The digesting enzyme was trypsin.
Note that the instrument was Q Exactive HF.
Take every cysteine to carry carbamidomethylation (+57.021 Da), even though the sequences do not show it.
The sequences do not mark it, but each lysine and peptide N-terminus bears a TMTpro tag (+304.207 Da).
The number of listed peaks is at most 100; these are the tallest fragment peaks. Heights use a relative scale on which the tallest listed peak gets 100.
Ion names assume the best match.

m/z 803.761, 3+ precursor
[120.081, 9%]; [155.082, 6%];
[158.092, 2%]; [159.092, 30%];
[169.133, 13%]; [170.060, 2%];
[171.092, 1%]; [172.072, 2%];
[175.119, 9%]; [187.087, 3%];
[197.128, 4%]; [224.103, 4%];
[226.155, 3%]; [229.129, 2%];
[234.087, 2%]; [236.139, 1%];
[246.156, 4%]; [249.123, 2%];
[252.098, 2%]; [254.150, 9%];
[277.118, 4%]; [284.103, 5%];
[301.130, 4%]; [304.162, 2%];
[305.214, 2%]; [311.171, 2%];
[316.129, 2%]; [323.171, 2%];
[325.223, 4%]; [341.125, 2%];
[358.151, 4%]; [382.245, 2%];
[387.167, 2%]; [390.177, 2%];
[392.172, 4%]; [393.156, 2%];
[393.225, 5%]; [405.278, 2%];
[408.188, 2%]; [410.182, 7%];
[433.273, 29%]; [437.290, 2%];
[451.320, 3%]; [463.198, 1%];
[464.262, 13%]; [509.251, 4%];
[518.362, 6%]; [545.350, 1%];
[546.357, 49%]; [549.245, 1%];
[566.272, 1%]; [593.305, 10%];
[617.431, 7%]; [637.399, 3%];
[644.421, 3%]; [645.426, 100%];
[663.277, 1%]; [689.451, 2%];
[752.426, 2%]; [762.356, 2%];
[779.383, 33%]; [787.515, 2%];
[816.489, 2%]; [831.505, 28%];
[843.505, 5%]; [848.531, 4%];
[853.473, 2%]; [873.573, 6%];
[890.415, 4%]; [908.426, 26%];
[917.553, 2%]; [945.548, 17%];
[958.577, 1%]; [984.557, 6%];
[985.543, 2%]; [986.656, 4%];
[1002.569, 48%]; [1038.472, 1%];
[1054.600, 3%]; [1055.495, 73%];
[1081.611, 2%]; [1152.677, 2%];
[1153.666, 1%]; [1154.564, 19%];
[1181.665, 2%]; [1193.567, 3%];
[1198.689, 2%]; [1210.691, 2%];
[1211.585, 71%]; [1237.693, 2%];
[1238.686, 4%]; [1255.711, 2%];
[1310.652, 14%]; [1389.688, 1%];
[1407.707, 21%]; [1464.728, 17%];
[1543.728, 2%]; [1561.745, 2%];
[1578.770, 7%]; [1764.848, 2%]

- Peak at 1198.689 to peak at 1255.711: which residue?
  For a gap of 57.022, the match is glycine (G), with residue mass 57.021.

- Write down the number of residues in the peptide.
  18 residues in total.

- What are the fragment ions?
  - 175.119: y1 +R
- 246.156: y2 +A
- 393.225: y3 +F
- 464.262: y4 +A
- 593.305: y5 +E
- 779.383: y6 +W
- 908.426: y7 +E
- 1055.495: y8 +F
- 1154.564: y9 +V
- 1211.585: y10 +G
- 1310.652: y11 +V
- 1407.707: y12 +P
- 1464.728: y13 +G
- 1578.770: y14 +N
- 1764.848: y15 +W
- 433.273: b1 +Q
- 546.357: b2 +I
- 645.426: b3 +V
- 831.505: b4 +W
- 945.548: b5 +N
- 1002.569: b6 +G
- 1198.689: b8 +PV
- 1255.711: b9 +G
- 158.092: y1-NH3
- 229.129: y2-NH3
- 762.356: y6-NH3
- 890.415: y7-H2O
- 1038.472: y8-NH3
- 1193.567: y10-H2O
- 1389.688: y12-H2O
- 1561.745: y14-NH3
- 984.557: b6-H2O
- 985.543: b6-NH3
- 1081.611: b7-H2O
- 1181.665: b8-NH3
- 1237.693: b9-H2O
- 1238.686: b9-NH3
- 405.278: a1
- 518.362: a2
- 617.431: a3
- 917.553: a5
- 155.082: int GP
- 169.133: int PV-CO
- 172.072: int NG
- 197.128: int PV
- 249.123: int FE-CO
- 254.150: int GPV
- 277.118: int FE
- 301.130: int WN
- 311.171: int GPVG
- 316.129: int EW
- 358.151: int WNG
- 387.167: int WEA
- 463.198: int FEW
- 120.081: immonium F
- 159.092: immonium W
- 305.214: tag ion

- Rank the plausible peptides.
  QIVWNGPVGVFEWEAFAR
Certainty: firm, 99%